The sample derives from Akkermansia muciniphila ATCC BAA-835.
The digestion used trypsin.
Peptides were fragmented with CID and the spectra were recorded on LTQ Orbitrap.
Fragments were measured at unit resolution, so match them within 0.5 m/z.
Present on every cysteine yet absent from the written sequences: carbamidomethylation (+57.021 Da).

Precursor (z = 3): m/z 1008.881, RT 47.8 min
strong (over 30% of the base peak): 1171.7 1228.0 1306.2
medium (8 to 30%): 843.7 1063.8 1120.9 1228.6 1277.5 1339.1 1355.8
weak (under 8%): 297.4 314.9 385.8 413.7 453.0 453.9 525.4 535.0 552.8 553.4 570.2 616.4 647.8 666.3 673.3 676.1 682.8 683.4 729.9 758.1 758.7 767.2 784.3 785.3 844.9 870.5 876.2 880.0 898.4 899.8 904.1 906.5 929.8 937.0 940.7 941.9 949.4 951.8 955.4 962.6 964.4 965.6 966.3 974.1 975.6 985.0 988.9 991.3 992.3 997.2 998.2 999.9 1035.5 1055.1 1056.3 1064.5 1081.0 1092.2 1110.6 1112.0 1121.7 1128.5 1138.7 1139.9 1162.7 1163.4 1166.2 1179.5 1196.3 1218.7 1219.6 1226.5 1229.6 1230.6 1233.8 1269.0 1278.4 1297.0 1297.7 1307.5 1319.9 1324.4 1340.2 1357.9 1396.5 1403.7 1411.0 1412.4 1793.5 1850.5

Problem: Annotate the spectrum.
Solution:
- y14 2+, 729.9
- y17 2+ +GLG, 843.7
- y18 2+ +L, 899.8
- y19 2+ +V, 949.4
- y20 2+ +A, 985.0
- y21 2+ +T, 1035.5
- y22 2+ +G, 1063.8
- y23 2+ +N, 1120.9
- y24 2+ +T, 1171.7
- y25 2+ +I, 1228.0
- y26 2+ +V, 1277.5
- y27 2+ +G, 1306.2
- y28 2+ +V, 1355.8
- b6, 570.2
- b7 +I, 683.4
- b13, 1226.5
- y23-H2O 2+, 1112.0
- y24-H2O 2+, 1162.7

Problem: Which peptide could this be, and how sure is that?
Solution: {"SNLVGVITNGTAVLGLGNIGPDASKPVM(ox)EGK": "90%"}

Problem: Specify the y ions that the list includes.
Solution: y14, y17, y18, y19, y20, y21, y22, y23, y24, y25, y26, y27 and y28.

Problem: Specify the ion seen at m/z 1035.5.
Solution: m/z 1035.5, ion y21 2+, the last 21 residues (TAVLGLGNIGPDASKPVMEGK), charge 2+.

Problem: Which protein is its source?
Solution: Malate dehydrogenase (Oxaloacetate-decarboxylating) (NADP(+)) (Amuc_2106, B2UPN7), residues 64 to 94.

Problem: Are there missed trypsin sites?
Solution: None were missed.